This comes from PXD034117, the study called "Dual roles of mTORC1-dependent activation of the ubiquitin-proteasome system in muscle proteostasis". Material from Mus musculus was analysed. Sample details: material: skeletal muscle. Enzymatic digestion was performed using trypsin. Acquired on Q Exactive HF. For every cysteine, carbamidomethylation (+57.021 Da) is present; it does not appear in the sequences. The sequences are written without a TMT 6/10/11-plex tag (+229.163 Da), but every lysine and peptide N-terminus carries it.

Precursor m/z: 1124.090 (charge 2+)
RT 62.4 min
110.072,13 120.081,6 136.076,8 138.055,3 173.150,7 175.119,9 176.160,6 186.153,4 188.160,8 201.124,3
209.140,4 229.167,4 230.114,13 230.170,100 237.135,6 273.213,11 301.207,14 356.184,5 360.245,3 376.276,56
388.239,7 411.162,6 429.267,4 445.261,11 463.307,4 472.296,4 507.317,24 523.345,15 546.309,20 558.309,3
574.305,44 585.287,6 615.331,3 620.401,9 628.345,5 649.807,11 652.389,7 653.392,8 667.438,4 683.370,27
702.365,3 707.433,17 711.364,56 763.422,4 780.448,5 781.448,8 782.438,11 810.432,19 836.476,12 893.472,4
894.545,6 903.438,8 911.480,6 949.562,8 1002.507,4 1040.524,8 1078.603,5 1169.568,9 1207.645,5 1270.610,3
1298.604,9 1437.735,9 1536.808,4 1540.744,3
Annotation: 376.276 is y1 | 507.317 is y2 | 620.401 is y3 | 707.433 is y4 | 836.476 is y5 | 949.562 is y6 | 1078.603 is y7 | 1207.645 is y8 | 1437.735 is y10 | 1536.808 is y11 | 301.207 is b1 | 388.239 is b2 | 445.261 is b3 | 574.305 is b4 | 711.364 is b5 | 810.432 is b6 | 911.480 is b7 | 1040.524 is b8 | 1169.568 is b9 | 585.287 is b9++ | 1298.604 is b10 | 649.807 is b10++ | 1540.744 is b12 | 893.472 is b7-H2O | 273.213 is a1 | 360.245 is a2 | 546.309 is a4 | 683.370 is a5 | 782.438 is a6 | 1270.610 is a10 | 201.124 is internal-VT | 209.140 is internal-HV-CO | 237.135 is internal-HV | 411.162 is internal-SGEH | 110.072 is imm(H) | 230.170 is cleaved tag
Peptide: ASGEHVTEEEIESLMK 0.99
Formula: C90[13C]8H161N21[15N]2O34S
Calculated mass: 2246.1506 Da
Explained intensity: 77%
Bond coverage: 15 of 15
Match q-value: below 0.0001
Precursor neutral mass: 2246.165 Da
Order not shown by the fragments: none